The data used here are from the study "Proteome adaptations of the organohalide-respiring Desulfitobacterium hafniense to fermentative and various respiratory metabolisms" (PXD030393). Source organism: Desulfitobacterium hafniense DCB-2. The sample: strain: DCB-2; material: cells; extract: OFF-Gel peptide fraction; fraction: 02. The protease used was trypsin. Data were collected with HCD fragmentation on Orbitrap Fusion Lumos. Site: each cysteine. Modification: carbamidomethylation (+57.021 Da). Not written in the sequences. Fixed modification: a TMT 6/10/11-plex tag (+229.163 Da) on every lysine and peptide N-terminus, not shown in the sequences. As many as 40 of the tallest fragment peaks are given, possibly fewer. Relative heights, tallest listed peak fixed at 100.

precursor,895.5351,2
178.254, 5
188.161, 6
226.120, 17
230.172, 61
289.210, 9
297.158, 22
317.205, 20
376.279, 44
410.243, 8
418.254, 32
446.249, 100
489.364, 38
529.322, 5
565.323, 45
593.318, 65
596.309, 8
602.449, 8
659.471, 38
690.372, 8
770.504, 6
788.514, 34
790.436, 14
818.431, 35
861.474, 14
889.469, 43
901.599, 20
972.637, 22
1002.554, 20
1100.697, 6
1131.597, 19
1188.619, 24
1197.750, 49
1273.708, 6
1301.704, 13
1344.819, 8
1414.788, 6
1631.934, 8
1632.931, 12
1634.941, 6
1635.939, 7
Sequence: SEFPQAIEGILK
Confidence in the match: confident, 99%
Modifications: only the fixed ones
Matched intensity: 95%
Bond coverage: 11 of 11
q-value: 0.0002
From protein: D-lactate dehydrogenase (Cytochrome) (Dhaf_4382, B8FVI5)
Taxon: Desulfitobacterium hafniense
Residues whose order the peaks leave open: none
Marked peaks:
178.254, 5 [n/a]
188.161, 6 [n/a]
226.120, 17 [int(PQ)]
230.172, 61 [tag ion]
289.210, 9 [a1]
297.158, 22 [int(PQA)]
317.205, 20 [b1]
376.279, 44 [y1]
410.243, 8 [int(PQAI)]
418.254, 32 [a2]
446.249, 100 [b2]
489.364, 38 [y2]
529.322, 5 [n/a]
565.323, 45 [a3]
593.318, 65 [b3]
596.309, 8 [int(PQAIEG)]
602.449, 8 [y3]
659.471, 38 [y4]
690.372, 8 [b4]
770.504, 6 [y5-H2O]
788.514, 34 [y5]
790.436, 14 [a5]
818.431, 35 [b5]
861.474, 14 [a6]
889.469, 43 [b6]
901.599, 20 [y6]
972.637, 22 [y7]
1002.554, 20 [b7]
1100.697, 6 [y8]
1131.597, 19 [b8]
1188.619, 24 [b9]
1197.750, 49 [y9]
1273.708, 6 [a10]
1301.704, 13 [b10]
1344.819, 8 [y10]
1414.788, 6 [b11]
1631.934, 8 [n/a]
1632.931, 12 [n/a]
1634.941, 6 [n/a]
1635.939, 7 [n/a]